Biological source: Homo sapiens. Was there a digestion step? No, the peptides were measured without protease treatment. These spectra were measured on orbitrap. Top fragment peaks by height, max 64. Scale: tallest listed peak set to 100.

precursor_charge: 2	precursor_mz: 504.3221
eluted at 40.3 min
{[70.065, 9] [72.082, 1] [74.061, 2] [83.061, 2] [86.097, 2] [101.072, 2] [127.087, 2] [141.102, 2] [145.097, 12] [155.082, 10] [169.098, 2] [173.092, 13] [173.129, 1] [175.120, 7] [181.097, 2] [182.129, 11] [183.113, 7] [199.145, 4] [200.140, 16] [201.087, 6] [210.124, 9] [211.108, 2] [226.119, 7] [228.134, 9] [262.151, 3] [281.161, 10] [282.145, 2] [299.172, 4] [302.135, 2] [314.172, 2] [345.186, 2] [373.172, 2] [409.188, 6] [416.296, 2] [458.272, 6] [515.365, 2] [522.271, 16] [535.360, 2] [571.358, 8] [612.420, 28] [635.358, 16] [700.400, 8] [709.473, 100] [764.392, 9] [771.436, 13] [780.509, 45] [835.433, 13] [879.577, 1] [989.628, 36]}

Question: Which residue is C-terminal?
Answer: Arginine, written R.

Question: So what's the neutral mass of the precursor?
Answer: The neutral mass is 1006.630 Da, from (m/z − 1.00728) × 2.

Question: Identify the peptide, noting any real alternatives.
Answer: QVAPPVLKR - 99%

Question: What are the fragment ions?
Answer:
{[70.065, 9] [Imm-P] [72.082, 1] [Imm-V] [74.061, 2] [n/a] [83.061, 2] [n/a] [86.097, 2] [Imm-L/I] [101.072, 2] [a1] [127.087, 2] [n/a] [141.102, 2] [internal AP-CO] [145.097, 12] [n/a] [155.082, 10] [n/a] [169.098, 2] [internal AP] [173.092, 13] [n/a] [173.129, 1] [n/a] [175.120, 7] [y1] [181.097, 2] [n/a] [182.129, 11] [n/a] [183.113, 7] [n/a] [199.145, 4] [n/a] [200.140, 16] [a2] [201.087, 6] [n/a] [210.124, 9] [b2-H2O] [211.108, 2] [b2-NH3] [226.119, 7] [n/a] [228.134, 9] [b2] [262.151, 3] [n/a] [281.161, 10] [b3-H2O] [282.145, 2] [b3-NH3] [299.172, 4] [b3] [302.135, 2] [n/a] [314.172, 2] [n/a] [345.186, 2] [n/a] [373.172, 2] [n/a] [409.188, 6] [n/a] [416.296, 2] [y3] [458.272, 6] [n/a] [515.365, 2] [y4] [522.271, 16] [n/a] [535.360, 2] [internal PPVLK] [571.358, 8] [n/a] [612.420, 28] [y5] [635.358, 16] [n/a] [700.400, 8] [n/a] [709.473, 100] [y6] [764.392, 9] [n/a] [771.436, 13] [n/a] [780.509, 45] [y7] [835.433, 13] [n/a] [879.577, 1] [y8] [989.628, 36] [n/a]}
Likely also present: ATAELIM[Oxidation]SR, 2+, precursor 504.26. Ions: 173.092: b2, 262.151: y2, 373.172: b4, 409.188: y3, 522.271: y4, 635.358: y5, 764.392: y6, 835.433: y7